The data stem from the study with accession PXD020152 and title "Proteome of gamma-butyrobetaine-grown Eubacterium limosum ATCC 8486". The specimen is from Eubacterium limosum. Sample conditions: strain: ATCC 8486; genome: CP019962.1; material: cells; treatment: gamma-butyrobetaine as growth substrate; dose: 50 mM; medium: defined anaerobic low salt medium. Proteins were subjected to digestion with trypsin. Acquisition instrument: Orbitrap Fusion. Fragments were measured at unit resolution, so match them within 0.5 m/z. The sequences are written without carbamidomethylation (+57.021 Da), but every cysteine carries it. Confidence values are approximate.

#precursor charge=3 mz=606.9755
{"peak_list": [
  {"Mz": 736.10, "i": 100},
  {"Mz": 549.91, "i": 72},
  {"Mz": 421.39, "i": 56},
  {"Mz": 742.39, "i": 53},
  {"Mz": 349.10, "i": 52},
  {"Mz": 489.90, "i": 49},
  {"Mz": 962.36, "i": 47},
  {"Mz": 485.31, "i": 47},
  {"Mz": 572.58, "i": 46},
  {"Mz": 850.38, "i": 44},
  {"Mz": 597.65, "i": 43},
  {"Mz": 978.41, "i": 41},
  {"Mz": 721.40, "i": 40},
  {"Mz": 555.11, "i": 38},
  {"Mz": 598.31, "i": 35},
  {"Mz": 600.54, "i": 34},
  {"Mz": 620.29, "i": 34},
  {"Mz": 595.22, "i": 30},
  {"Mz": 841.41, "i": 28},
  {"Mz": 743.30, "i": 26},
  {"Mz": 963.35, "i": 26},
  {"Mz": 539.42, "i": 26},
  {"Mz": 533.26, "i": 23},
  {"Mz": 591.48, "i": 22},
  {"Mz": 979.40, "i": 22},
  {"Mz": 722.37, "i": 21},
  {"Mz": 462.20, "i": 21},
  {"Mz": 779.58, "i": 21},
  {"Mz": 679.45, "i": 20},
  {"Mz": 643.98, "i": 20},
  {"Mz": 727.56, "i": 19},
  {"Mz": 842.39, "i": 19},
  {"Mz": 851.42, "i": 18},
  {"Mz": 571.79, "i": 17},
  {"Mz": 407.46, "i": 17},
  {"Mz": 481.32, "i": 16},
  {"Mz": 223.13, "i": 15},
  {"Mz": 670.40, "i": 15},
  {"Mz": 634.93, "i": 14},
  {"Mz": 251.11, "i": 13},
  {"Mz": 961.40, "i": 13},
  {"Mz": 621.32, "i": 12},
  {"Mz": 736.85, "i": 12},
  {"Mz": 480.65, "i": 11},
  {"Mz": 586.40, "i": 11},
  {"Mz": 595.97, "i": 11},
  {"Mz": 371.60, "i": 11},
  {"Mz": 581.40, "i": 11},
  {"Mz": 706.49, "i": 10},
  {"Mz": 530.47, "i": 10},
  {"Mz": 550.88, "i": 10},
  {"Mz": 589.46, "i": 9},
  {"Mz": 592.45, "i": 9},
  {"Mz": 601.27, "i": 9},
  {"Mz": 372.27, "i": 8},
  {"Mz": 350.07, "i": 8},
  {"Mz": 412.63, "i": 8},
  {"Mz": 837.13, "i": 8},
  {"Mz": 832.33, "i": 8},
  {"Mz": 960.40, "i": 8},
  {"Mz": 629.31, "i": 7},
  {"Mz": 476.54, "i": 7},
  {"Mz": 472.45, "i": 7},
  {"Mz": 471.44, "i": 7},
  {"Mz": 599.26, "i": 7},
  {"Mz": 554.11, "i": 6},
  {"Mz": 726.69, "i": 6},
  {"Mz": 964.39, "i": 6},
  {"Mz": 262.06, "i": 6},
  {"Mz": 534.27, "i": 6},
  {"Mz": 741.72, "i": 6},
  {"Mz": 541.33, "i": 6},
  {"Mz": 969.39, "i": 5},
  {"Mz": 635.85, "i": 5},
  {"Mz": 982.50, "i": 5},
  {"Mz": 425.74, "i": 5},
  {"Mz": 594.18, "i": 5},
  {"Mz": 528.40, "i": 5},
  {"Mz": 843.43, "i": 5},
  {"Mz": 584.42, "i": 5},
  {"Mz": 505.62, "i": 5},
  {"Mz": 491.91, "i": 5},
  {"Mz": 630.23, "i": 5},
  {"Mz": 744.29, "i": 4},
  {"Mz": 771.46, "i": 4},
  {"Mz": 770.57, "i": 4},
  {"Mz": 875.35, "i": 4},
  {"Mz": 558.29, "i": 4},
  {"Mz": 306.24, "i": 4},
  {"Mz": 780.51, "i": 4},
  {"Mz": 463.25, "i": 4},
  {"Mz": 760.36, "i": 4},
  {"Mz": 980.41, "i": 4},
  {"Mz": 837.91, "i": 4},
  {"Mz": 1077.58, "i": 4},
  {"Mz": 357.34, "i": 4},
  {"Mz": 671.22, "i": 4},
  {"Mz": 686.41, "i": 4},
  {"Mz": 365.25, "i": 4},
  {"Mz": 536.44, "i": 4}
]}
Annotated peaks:
262.06  y2 +DK
349.10  y3 +S
462.20  y4 +I
533.26  y5 +A
620.29  y6 +S
721.40  y7 +T
850.38  y8 +E
425.74  y8(2+)
978.41  y9 +Q
489.90  y9(2+)
1077.58  y10 +V
539.42  y10(2+)
595.97  y11(2+) +L
558.29  b5
629.31  b6 +A
742.39  b7 +L
371.60  b7(2+)
841.41  b8 +V
421.39  b8(2+)
969.39  b9 +Q
485.31  b9(2+)
549.91  b10(2+) +E
600.54  b11(2+) +T
643.98  b12(2+) +S
679.45  b13(2+) +A
736.10  b14(2+) +I
832.33  y8-H2O
960.40  y9-H2O
961.40  y9-NH3
591.48  b11-H2O(2+)
634.93  b12-H2O(2+)
670.40  b13-H2O(2+)
779.58  b15(2+) or y15-H2O(2+)
350.07  y3 M+1
463.25  y4 M+1
534.27  y5 M+1
621.32  y6 M+1
722.37  y7 M+1
743.30  b7 M+1
842.39  b8 M+1
851.42  y8 M+1
979.40  y9 M+1
Top candidate: NEKGEALVQETSAISDK, probability 99%
Chemical formula: C75H127N21O31
Theoretical neutral mass: 1817.9007 Da
Precursor error: +2.2 ppm
Backbone bonds with an ion: 11 of 16
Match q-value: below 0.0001